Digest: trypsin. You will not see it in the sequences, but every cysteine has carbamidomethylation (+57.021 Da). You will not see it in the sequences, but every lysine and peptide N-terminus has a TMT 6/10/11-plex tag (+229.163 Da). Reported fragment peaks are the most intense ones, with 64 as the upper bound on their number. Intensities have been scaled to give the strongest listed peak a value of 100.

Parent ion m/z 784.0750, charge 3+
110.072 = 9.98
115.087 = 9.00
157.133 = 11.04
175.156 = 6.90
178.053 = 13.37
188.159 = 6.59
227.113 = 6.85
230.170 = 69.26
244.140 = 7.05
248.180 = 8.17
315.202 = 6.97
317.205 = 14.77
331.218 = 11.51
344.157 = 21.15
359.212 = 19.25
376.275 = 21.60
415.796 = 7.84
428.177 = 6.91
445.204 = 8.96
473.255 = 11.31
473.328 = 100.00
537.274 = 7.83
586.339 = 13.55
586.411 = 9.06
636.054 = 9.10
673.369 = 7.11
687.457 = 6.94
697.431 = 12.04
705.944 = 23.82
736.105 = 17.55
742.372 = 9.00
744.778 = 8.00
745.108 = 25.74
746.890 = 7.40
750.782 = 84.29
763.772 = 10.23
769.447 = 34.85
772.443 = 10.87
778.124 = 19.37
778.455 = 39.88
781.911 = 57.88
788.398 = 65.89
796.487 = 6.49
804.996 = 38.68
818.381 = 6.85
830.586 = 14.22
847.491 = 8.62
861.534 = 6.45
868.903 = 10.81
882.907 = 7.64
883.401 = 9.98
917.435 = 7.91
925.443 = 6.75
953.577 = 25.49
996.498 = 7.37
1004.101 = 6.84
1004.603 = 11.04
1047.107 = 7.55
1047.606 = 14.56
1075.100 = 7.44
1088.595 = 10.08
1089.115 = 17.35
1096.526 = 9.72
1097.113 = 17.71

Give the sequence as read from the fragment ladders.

The neutral mass of the precursor (m/z 784.0750, 3+) is 2349.203 Da.

y ions read from the C-terminal end; the starting point is water plus a proton (19.018):
y1 376.275: +357.257 = K(+229.16)
y2 473.328: +97.053 = P
y3 586.411: +113.083 = L/I
y4 687.457: +101.046 = T
y5 847.491: +160.034 = C(+57.02)
Last y ion to MH+: 1502.72 = a gap that this step does not resolve

b series, reading in from the N-terminus, initial value a proton (1.007):
b1 359.212: +358.205 = E with the terminal +229.16
b2 473.255: +114.043 = N
b3 586.339: +113.084 = L/I
b4 673.369: +87.030 = S
b5 788.398: +115.029 = D
b6 917.435: +129.037 = E

From b 917.435, y 847.491 and the neutral mass: 586.29 = a gap that this step does not resolve

What the steps support is ENLSDE{586.29}CTLPK; they leave the rest open. Mass does not tell L from I, so L stands for either.

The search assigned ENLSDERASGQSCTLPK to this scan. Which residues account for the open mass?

- RASGQS: calculated 586.282, observed 586.29
The whole peptide comes to 2349.200 Da, against 2349.203 measured.

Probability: 0.99
Peak assignments: intact tag at 230.170, a1+ at 331.218, internal ASGQ at 344.157, b1+ at 359.212, y1+ at 376.275, b2+ at 473.255, y2+ at 473.328, b7++ at 537.274, b3+ at 586.339, y3+ at 586.411, b4+ at 673.369, y4+ at 687.457, y12++ at 781.911, b5+ at 788.398, y5+ at 847.491, b14++ at 882.907, b6+ at 917.435, y16++ at 996.498